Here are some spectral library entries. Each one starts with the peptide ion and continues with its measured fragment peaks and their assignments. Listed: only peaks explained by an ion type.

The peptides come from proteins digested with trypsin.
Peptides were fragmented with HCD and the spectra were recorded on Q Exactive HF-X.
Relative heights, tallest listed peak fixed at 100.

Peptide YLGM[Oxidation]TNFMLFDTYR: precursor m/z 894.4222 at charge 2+
* 1307.626 ... 19.4% y10
* 1206.582 ... 13.6% y9
* 1092.533 ... 22.2% y8
* 945.464 ... 23.8% y7
* 814.420 ... 21.9% y6
* 701.335 ... 22.2% y5
* 645.314 ... 16.5% y10-H2O(2+)
* 554.265 ... 14.7% y4
* 481.217 ... 8.7% b4
* 439.234 ... 15.1% y3
* 334.184 ... 16.5% b3
* 277.158 ... 9.9% b2
* 249.163 ... 34.2% a2
* 175.122 ... 11.5% y1
* 136.078 ... 33.1% immonium Y
* 120.083 ... 100.0% immonium F
Reliability: 99%

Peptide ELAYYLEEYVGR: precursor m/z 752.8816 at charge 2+
* 1262.625 ... 34.7% y10
* 1191.586 ... 42.1% y9
* 1028.520 ... 93.2% y8
* 865.453 ... 83.9% y7
* 734.357 ... 4.5% y6-H2O
* 640.305 ... 5.9% b5
* 623.322 ... 33.0% y5
* 622.295 ... 6.9% b5-H2O
* 612.312 ... 3.7% a5
* 605.313 ... 3.6% y5-H2O
* 511.264 ... 3.6% int. LAYY
* 494.279 ... 23.8% y4
* 477.244 ... 12.3% b4
* 459.231 ... 22.9% b4-H2O
* 449.247 ... 10.7% a4
* 406.203 ... 6.0% int. YLE
* 398.177 ... 9.2% int. AYY
* 331.215 ... 11.6% y3
* 327.139 ... 7.3% int. YY
* 314.176 ... 50.8% b3
* 299.144 ... 10.5% int. YY-CO
* 296.165 ... 23.5% b3-H2O
* 293.118 ... 4.1% int. EY
* 277.159 ... 5.1% int. YL
* 249.164 ... 5.9% int. YL-CO
* 243.137 ... 63.8% b2
* 235.111 ... 10.3% int. AY
* 232.144 ... 23.6% y2
* 225.127 ... 14.0% b2-H2O
* 215.142 ... 89.3% a2
* 207.116 ... 15.1% int. AY-CO
* 185.131 ... 4.1% int. LA
* 175.123 ... 12.4% y1
* 136.078 ... 100.0% immonium Y
* 102.057 ... 5.0% a1
Reliability: 99%

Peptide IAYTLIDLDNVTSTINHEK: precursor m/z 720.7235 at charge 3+
* 1485.738 ... 22.8% y13
* 1370.717 ... 8.7% y12
* 1257.628 ... 22.5% y11
* 1142.595 ... 17.1% y10
* 1028.552 ... 13.8% y9
* 988.519 ... 11.5% y17(2+)
* 929.482 ... 91.4% y8
* 912.456 ... 8.9% y8-NH3
* 906.985 ... 12.5% y16(2+)
* 856.459 ... 18.1% y15(2+)
* 828.433 ... 34.4% y7
* 799.917 ... 23.7% y14(2+)
* 743.375 ... 19.5% y13(2+)
* 741.399 ... 16.0% y6
* 685.856 ... 9.5% y12(2+)
* 640.353 ... 13.6% y5
* 562.329 ... 11.9% b5
* 544.323 ... 9.5% b5-H2O
* 534.339 ... 7.7% a5
* 527.265 ... 24.2% y4
* 458.191 ... 7.2% int. DLDN
* 449.245 ... 21.3% b4
* 443.257 ... 8.1% int. TLID
* 431.236 ... 23.3% b4-H2O
* 413.221 ... 15.2% y3
* 378.208 ... 8.3% int. YTL
* 360.200 ... 29.5% int. YTL-H2O
* 348.198 ... 13.8% b3
* 342.207 ... 16.7% int. LID
* 336.160 ... 16.6% int. AYT
* 318.150 ... 13.2% int. AYT-H2O
* 276.158 ... 9.0% y2
* 265.122 ... 24.8% int. YT
* 247.111 ... 20.6% int. YT-H2O
* 237.127 ... 19.3% int. YT-CO
* 230.081 ... 7.2% int. DN
* 229.122 ... 17.1% int. ID
* 227.179 ... 18.3% int. LI
* 215.142 ... 26.0% int. TL
* 201.127 ... 21.9% int. VT
* 199.183 ... 30.7% int. LI-CO
* 187.147 ... 17.0% int. TL-CO
* 185.131 ... 74.7% b2
* 173.131 ... 11.4% int. VT-CO
* 157.136 ... 71.5% a2
* 147.115 ... 7.4% y1
* 136.078 ... 100.0% immonium Y
Reliability: 99%